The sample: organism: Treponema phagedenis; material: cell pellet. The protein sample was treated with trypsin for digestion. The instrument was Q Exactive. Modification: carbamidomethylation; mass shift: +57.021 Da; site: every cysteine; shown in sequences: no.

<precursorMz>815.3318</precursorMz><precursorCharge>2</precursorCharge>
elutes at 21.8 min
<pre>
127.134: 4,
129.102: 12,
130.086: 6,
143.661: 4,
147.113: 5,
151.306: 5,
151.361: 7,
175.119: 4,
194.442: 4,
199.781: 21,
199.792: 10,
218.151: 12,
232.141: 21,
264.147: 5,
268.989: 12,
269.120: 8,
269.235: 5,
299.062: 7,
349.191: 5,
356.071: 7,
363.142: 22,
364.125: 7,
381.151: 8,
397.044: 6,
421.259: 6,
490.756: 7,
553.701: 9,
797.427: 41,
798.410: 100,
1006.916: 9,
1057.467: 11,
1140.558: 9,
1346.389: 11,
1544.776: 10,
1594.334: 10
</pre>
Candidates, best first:
* ENHESYSM[+15.9949]ESAMAK, probable, 85%
Intensity explained: 20%
Backbone bonds with an ion: 4 of 13
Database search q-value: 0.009
Source protein: Cyclohex-1-ene-1-carbonyl-CoA dehydrogenase (FUT82_13575, A0A0B7GZ80)
Location: 307-320
Order not fixed by the main ion series: E1-H3, E4-A11
Fragment assignments: {"y1-18": 129.102, "y1-17": 130.086, "y1": 147.113, "y2": 218.151, "y3": 349.191, "b3-18": 363.142, "b3-17": 364.125, "b3": 381.151, "b9-17^2+": 553.701}